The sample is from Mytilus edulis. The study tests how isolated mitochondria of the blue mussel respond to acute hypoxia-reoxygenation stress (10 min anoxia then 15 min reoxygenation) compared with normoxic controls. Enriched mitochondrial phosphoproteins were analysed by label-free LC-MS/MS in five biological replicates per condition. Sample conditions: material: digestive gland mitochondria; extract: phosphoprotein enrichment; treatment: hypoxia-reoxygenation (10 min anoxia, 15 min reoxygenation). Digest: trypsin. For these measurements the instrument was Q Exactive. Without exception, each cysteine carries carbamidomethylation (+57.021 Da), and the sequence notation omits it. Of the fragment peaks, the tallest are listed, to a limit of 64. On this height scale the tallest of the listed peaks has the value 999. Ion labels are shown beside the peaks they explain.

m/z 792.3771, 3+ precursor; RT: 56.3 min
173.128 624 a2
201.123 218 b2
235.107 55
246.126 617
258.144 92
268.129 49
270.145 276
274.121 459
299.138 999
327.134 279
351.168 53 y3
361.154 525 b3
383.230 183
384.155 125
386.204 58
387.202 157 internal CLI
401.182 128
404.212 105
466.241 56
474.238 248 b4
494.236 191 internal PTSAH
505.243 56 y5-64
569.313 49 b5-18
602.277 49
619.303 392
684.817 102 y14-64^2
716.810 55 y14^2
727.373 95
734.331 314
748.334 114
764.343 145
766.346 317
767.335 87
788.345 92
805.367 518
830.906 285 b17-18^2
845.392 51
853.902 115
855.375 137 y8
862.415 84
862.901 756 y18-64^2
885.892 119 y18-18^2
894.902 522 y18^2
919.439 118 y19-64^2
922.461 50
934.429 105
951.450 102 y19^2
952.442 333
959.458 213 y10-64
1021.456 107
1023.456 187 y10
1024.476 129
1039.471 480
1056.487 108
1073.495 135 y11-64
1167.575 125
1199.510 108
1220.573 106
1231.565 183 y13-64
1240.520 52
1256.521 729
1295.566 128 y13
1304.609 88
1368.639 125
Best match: TVCLIPTSAHGTNPASAQM[Oxidation]AGM[Oxidation]K - 90%
Molecular formula: C97H163N29O34S3; Matched intensity: 38%; Backbone bonds with an ion: 9 of 22; Source protein: Glycine cleavage system P protein (MEDL_18607, A0A8S3R8L1); Neutral mass: 2374.109 Da; Residues the ladder does not order: T1-V2, P6-A9, G11-N13, P14-A15, S16-A20, G21-K23
Looks chimeric with: YYGCSFADSQQEK, charge 2, m/z 791.83; its peaks: b2 327.134, b3 384.155, y3 404.212, y5 619.303, y6 734.331, y7 805.367, y9 1039.471, y11 1256.521